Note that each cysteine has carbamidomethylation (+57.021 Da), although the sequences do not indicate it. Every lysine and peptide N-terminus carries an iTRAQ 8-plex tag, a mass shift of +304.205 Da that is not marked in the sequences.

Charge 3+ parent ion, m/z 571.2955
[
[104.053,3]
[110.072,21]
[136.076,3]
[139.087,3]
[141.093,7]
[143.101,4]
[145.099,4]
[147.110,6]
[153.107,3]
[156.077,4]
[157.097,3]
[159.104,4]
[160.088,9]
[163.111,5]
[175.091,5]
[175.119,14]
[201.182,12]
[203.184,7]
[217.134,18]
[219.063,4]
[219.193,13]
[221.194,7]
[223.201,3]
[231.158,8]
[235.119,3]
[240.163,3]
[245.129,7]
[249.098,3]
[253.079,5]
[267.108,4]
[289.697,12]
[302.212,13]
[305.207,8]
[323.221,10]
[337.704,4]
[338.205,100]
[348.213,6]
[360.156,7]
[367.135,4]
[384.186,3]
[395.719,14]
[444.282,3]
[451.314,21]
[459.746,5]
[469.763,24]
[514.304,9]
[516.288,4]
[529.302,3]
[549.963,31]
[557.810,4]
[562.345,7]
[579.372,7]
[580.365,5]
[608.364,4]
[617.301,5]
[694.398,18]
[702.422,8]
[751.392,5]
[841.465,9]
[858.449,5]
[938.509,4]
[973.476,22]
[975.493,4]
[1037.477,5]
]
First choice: RVN[Deamidated]DQLMM[Oxidation]VER 0.50; or RVN[Deamidated]DQLM[Oxidation]MVER 0.45
The fragments leave the site open.
Precursor neutral mass: 1710.865 Da
Fragment matches for the first candidate: M immonium 104.053; y1 175.119; b1^2 231.158; cleaved tag 305.207; b3^2 338.205; b4^2 395.719; b5^2 459.746; b6^2 516.288; p-CH4SO^3 549.963; y5-CH4SO 617.301; y8 1037.477

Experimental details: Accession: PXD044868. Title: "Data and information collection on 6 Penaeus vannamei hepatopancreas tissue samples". organism=Penaeus vannamei. Conditions of this sample: material: hepatopancreas; treatment: white spot syndrome virus infection; time: 12 h post infection. Peptides were produced with trypsin as the protease. Instrument used: Q Exactive HF.